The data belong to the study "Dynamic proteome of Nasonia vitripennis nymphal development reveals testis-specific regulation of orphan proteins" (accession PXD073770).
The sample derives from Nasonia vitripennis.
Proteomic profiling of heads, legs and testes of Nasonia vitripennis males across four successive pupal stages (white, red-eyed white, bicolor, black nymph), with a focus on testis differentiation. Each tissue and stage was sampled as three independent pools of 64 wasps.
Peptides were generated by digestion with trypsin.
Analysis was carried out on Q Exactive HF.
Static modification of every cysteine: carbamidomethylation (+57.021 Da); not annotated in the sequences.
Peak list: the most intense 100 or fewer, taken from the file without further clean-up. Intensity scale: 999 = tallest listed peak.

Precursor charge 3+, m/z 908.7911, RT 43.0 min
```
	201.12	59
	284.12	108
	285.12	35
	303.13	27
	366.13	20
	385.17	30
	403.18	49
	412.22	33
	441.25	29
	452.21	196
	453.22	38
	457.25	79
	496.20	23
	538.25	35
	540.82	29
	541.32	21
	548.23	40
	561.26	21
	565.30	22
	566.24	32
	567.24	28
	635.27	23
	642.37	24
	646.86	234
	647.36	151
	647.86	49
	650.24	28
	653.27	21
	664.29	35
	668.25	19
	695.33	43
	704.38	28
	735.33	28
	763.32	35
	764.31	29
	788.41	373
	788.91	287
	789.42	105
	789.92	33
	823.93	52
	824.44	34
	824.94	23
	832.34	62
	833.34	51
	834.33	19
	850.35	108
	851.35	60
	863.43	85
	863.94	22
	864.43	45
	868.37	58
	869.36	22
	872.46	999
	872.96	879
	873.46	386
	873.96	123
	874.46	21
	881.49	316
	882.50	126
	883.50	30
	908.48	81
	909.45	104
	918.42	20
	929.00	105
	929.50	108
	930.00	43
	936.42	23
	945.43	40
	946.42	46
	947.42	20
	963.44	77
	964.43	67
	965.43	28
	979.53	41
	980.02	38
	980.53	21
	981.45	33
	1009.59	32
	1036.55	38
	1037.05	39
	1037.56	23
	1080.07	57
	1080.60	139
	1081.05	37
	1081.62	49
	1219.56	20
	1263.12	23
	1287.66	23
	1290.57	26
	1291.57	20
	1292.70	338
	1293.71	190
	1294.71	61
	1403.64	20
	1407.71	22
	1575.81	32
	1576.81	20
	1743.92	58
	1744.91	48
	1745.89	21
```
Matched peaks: 457.25 [y5+], 642.37 [y7+], 881.49 [y10+], 441.25 [y10++], 1009.59 [y11+], 540.82 [y12++], 1292.70 [y14+], 646.86 [y14++], 1407.71 [y15+], 1575.81 [y17+], 788.41 [y17++], 823.93 [y18++], 1743.92 [y19+], 872.46 [y19++], 929.00 [y20++], 979.53 [y21++], 1036.55 [y22++], 1080.07 [y23++], 201.12 [b2+], 403.18 [b4+], 566.24 [b5+], 653.27 [b6+], 868.37 [b8+], 981.45 [b9+], 863.94 [y19-NH3++], 385.17 [b4-H2O+], 548.23 [b5-H2O+], 635.27 [b6-H2O+], 850.35 [b8-H2O+], 963.44 [b9-H2O+], 538.25 [a5+], 284.12 [int PAD], 285.12 [int SNT-H2O], 303.13 [int SNT], 366.13 [int SDY], 412.22 [int PDAK], 452.21 [int PAPAD], 496.20 [int PADPD], 567.24 [int PADPDA], 453.22 [int PAPAD iso1], 541.32 [y12++ iso1], 647.36 [y14++ iso1], 647.86 [y14++ iso2], 788.91 [y17++ iso1], 789.42 [y17++ iso2], 789.92 [y17++ iso3], 824.44 [y18++ iso1], 824.94 [y18++ iso2], 872.96 [y19++ iso1], 873.46 [y19++ iso2], 873.96 [y19++ iso3], 882.50 [y10+ iso1], 883.50 [y10+ iso2], 929.50 [y20++ iso1], 930.00 [y20++ iso2], 980.02 [y21++ iso1], 980.53 [y21++ iso2], 1037.05 [y22++ iso1], 1037.56 [y22++ iso2], 1293.71 [y14+ iso1], 1294.71 [y14+ iso2], 1576.81 [y17+ iso1], 1744.91 [y19+ iso1]
Assignment: SLSDYSNTIPAPADPDAKPAAGKPGGAR
Confidence: almost certain
Other candidates: none
Mods: none; Mass error: -0.0 ppm; Share of listed intensity explained: 82%; Bonds covered: 16 of 27; Order not shown by the fragments: S1-L2, S3-D4, P12-A13, P15-D16, P19-A21, G22-K23, P24-R28